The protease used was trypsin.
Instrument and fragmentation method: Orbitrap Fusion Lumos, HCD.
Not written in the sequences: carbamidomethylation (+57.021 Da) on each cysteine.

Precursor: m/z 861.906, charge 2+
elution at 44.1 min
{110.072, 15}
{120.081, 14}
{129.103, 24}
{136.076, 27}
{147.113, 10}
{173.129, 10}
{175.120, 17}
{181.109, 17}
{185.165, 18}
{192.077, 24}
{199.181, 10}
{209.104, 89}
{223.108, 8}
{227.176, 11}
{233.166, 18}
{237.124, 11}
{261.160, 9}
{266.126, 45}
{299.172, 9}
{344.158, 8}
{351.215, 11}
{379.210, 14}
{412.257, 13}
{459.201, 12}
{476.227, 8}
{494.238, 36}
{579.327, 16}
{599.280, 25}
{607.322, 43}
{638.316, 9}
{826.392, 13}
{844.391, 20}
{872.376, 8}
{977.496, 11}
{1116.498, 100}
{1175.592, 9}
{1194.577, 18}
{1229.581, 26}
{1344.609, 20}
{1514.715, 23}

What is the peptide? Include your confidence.
AHGIDLPFGTDSSYSR, very high

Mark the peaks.
| m/z | ion |
|---|---|
| 110.072 | immonium H |
| 120.081 | immonium F |
| 136.076 | immonium Y |
| 175.120 | y1 |
| 181.109 | a2 |
| 209.104 | b2 |
| 266.126 | b3 |
| 351.215 | a4 |
| 379.210 | b4 |
| 476.227 | b5-H2O |
| 494.238 | b5 |
| 579.327 | a6 |
| 599.280 | y5 |
| 607.322 | b6 |
| 826.392 | y15^2+ |
| 872.376 | y8 |
| 1116.498 | y10 |
| 1229.581 | y11 |
| 1344.609 | y12 |
| 1514.715 | y14 |

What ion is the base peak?
m/z 1116.498 is y10: the last 10 residues (PFGTDSSYSR), charge 1+.

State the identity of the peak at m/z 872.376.
m/z 872.376 represents y8, namely the last 8 residues (GTDSSYSR), charge 1+.

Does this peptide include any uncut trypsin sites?
None were missed.